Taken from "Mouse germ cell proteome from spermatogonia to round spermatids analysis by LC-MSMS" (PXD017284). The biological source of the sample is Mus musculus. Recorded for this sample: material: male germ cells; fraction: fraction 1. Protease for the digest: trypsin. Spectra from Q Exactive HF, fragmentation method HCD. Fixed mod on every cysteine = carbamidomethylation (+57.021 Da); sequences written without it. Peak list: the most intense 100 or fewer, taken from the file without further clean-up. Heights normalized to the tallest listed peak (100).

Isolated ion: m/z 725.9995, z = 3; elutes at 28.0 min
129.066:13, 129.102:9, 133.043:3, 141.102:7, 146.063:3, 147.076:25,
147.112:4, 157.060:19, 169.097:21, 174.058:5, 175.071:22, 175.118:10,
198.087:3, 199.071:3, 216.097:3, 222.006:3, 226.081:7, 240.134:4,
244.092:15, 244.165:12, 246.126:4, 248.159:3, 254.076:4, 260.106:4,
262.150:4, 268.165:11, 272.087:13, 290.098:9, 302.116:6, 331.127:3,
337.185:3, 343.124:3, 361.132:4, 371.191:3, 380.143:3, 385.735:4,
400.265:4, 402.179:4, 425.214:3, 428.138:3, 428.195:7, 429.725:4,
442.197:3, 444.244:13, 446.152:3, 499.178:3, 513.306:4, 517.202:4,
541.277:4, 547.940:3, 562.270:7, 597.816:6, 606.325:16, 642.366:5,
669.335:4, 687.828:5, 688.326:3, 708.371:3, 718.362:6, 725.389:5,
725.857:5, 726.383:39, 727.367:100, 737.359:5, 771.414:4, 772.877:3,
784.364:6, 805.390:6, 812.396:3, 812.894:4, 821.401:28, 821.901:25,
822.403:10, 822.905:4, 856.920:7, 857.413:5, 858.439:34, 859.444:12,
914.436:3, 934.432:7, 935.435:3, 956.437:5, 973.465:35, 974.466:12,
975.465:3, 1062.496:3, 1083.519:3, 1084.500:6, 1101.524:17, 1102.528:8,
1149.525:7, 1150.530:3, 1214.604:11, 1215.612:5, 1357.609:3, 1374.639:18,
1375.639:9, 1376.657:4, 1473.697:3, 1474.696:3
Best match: SSSSDAPAVCLQN(deam)SENQRPK
Confidence in the match: 0.99
PTMs: deamidation on N13; Molecular formula: C86H142N28O36S; Intensity explained: 59%; Bonds covered: 16 of 19; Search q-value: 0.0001; Protein: WD repeat and HMG-box DNA-binding protein 1 (Wdhd1, P59328); Protein positions: 989-1008; Residues whose order the peaks leave open: N16-Q17
Peak identities: 147.112: y1 | 244.165: y2 | 400.265: y3 | 642.366: y5 | 771.414: y6 | 858.439: y7 | 429.725: y7²⁺ | 973.465: y8 | 1101.524: y9 | 1214.604: y10 | 1374.639: y11 | 687.828: y11²⁺ | 1473.697: y12 | 737.359: y12²⁺ | 772.877: y13²⁺ | 821.401: y14²⁺ | 856.920: y15²⁺ | 914.436: y16²⁺ | 175.071: b2 | 129.102: y1-H2O | 956.437: y8-NH3 | 1083.519: y9-H2O | 1084.500: y9-NH3 | 1357.609: y11-NH3 | 812.396: y14-H2O²⁺ | 812.894: y14-NH3²⁺ | 157.060: b2-H2O | 244.092: b3-H2O | 331.127: b4-H2O | 446.152: b5-H2O | 147.076: a2 | 141.102: int(AP-CO) | 169.097: int(AP) | 240.134: int(APA) | 260.106: int(VC) | 268.165: int(PAV) | 272.087: int(SSD-H2O) | 290.098: int(SSD) | 361.132: int(SSDA) | 402.179: int(CLQ) | 428.195: int(PAVC) | 517.202: int(CLQN(deam)) | 541.277: int(PAVCL) | 669.335: int(PAVCLQ) | 133.043: immonium C(cam) | 688.326: y11²⁺ iso1 | 821.901: y14²⁺ iso1 | 822.403: y14²⁺ iso2 | 822.905: y14²⁺ iso3 | 859.444: y7 iso1 | 974.466: y8 iso1 | 975.465: y8 iso2 | 1102.528: y9 iso1 | 1215.612: y10 iso1 | 1375.639: y11 iso1 | 1474.696: y12 iso1